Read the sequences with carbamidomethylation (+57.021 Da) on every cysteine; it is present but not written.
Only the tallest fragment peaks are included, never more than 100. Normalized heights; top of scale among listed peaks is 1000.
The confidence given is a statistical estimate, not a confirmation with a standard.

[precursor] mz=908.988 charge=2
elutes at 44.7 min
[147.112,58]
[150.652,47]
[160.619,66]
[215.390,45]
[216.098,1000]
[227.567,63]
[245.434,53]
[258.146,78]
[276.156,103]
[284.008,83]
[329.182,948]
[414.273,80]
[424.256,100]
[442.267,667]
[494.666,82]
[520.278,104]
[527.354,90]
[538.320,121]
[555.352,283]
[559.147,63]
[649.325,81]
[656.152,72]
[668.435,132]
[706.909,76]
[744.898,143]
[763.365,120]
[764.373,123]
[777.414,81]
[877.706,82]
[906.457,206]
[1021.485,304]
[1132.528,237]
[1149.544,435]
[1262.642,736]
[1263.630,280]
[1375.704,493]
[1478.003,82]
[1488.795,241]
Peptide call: TNILLIQDEKEMLEK 99%
PTMs: none; Intensity explained: 83%; Cleavages seen: 12 of 14
Marked peaks:
m/z 147.11: y1+
m/z 276.16: y2+
m/z 520.28: y4+
m/z 649.33: y5+
m/z 777.41: y6+
m/z 906.46: y7+
m/z 1021.49: y8+
m/z 1149.54: y9+
m/z 1262.64: y10+
m/z 1375.70: y11+
m/z 1488.80: y12+
m/z 744.90: y12++
m/z 216.10: b2+
m/z 329.18: b3+
m/z 442.27: b4+
m/z 555.35: b5+
m/z 668.44: b6+
m/z 258.15: y2-H2O+
m/z 1132.53: y9-NH3+
m/z 424.26: b4-H2O+
m/z 538.32: b5-NH3+
m/z 414.27: a4+
m/z 527.35: a5+

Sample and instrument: The sample was taken from Homo sapiens. Proteolysis: trypsin. Dissociation method: HCD.